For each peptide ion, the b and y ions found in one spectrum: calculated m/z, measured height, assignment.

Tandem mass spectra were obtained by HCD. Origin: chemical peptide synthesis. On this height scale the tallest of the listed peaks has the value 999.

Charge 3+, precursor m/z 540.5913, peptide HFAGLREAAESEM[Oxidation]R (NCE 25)
175.119   20 "y1+"; 285.135   390 "b2+"; 322.154   120 "y2+"; 356.172   30 "b3+"; 406.214   20 "b7++"
441.733   20 "b8++"; 477.251   20 "b9++"; 538.229   50 "y4+"; 541.773   60 "b10++"; 632.801   110 "y11++"
649.810   180 "b12++"; 668.320   999 "y12++"; 723.328   30 "b13++"; 741.854   799 "y13++"

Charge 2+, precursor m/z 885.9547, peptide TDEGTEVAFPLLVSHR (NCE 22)
175.119   60 "y1+"; 312.178   30 "y2+"; 346.124   20 "b3+"; 399.210   300 "y3+"; 403.146   30 "b4+"
498.278   110 "y4+"; 504.194   70 "b5+"; 611.362   70 "y5+"; 633.236   150 "b6+"; 684.885   60 "y12++"
713.396   140 "y13++"; 732.305   260 "b7+"; 777.917   519 "y14++"; 803.342   290 "b8+"; 821.499   999 "y7+"
835.431   30 "y15++"; 950.410   320 "b9+"; 968.568   659 "y8+"; 1039.605   859 "y9+"; 1138.673   330 "y10+"
1267.716   180 "y11+"; 1273.631   60 "b12+"; 1372.699   100 "b13+"

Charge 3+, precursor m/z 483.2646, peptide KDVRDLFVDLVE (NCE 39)
148.060   999 "y1+"; 244.129   30 "b2+"; 247.129   60 "y2+"; 307.666   30 "b5++"; 364.208   50 "b6++"
437.743   220 "b7++"; 487.277   90 "b8++"; 499.299   20 "b4+"; 544.790   430 "b9++"; 601.332   20 "b10++"
614.326   70 "b5+"; 727.410   80 "b6+"; 874.478   150 "b7+"; 973.547   40 "b8+"; 1088.573   440 "b9+"
1201.658   30 "b10+"